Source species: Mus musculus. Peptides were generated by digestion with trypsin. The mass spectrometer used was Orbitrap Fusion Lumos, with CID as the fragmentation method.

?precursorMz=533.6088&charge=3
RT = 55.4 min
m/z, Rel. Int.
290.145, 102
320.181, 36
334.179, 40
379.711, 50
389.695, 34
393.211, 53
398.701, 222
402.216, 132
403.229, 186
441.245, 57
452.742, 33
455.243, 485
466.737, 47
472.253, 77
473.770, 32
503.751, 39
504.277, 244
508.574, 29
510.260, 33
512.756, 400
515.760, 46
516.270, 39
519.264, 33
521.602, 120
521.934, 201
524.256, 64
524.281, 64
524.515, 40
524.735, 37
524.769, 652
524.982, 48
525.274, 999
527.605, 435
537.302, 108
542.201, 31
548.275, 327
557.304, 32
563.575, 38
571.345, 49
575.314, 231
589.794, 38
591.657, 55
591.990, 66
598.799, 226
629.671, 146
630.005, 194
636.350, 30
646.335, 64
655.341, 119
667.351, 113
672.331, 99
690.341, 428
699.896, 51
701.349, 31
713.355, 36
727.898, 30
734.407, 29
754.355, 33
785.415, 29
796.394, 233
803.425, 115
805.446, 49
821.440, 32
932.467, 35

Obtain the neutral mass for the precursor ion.
1597.805 Da [(m/z − 1.00728) × 3].

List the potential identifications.
QRPEGVEIDATLDR, probability 99%

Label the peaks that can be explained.
290.145 -> y2, 403.229 -> y3, 504.277 -> y4, 575.314 -> y5, 690.341 -> y6, 803.425 -> y7, 402.216 -> y7^2, 932.467 -> y8, 466.737 -> y8^2, 516.270 -> y9^2, 667.351 -> b6, 334.179 -> b6^2, 796.394 -> b7, 398.701 -> b7^2, 455.243 -> b8^2, 512.756 -> b9^2, 548.275 -> b10^2, 598.799 -> b11^2, 655.341 -> b12^2, 557.304 -> y5-H2O, 672.331 -> y6-H2O, 785.415 -> y7-H2O, 393.211 -> y7-H2O^2, 389.695 -> b7-H2O^2, 503.751 -> b9-H2O^2, 589.794 -> b11-H2O^2, 646.335 -> b12-H2O^2, 527.605 -> p-H2O^3

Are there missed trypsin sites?
None were missed.